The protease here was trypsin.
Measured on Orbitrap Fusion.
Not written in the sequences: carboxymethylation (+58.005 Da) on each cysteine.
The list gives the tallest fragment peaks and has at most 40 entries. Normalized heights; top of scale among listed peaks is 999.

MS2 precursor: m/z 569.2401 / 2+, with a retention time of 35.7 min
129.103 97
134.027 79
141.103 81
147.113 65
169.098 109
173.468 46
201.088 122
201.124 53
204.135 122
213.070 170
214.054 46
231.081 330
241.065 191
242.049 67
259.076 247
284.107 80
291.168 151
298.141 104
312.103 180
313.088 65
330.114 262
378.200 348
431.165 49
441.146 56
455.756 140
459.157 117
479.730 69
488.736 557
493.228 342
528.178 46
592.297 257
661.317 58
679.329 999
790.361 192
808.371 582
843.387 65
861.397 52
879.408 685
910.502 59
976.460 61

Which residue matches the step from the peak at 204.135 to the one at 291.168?
The interval measures 87.033 and matches serine (S), residue mass 87.032.

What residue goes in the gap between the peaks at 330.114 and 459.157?
A gap of 129.043 fits glutamate (E), residue mass 129.043.

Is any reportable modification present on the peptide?
No, there is none to report.

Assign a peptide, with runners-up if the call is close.
CPAESVDSSGK (0.99)

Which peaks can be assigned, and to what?
129.103: y1-H2O | 134.027: a1 | 141.103: int(PA-CO) | 147.113: y1 | 169.098: int(PA) | 201.088: int(AE) | 204.135: y2 | 231.081: a2 | 241.065: b2-H2O | 259.076: b2 | 291.168: y3 | 298.141: int(PAE) | 312.103: b3-H2O | 330.114: b3 | 378.200: y4 | 431.165: a4 | 441.146: b4-H2O | 459.157: b4 | 479.730: y10-H2O²⁺ | 488.736: y10²⁺ | 493.228: y5 | 528.178: b5-H2O | 592.297: y6 | 661.317: y7-H2O | 679.329: y7 | 790.361: y8-H2O | 808.371: y8 | 861.397: y9-H2O | 879.408: y9 | 976.460: y10

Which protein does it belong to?
Ankycorbin (RAI14, Q9P0K7), residues 110 to 120.

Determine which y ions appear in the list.
y1, y2, y3, y4, y5, y6, y7, y8, y9 and y10.

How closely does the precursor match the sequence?
Theoretical m/z = 569.2401, thus error = +0.1 ppm.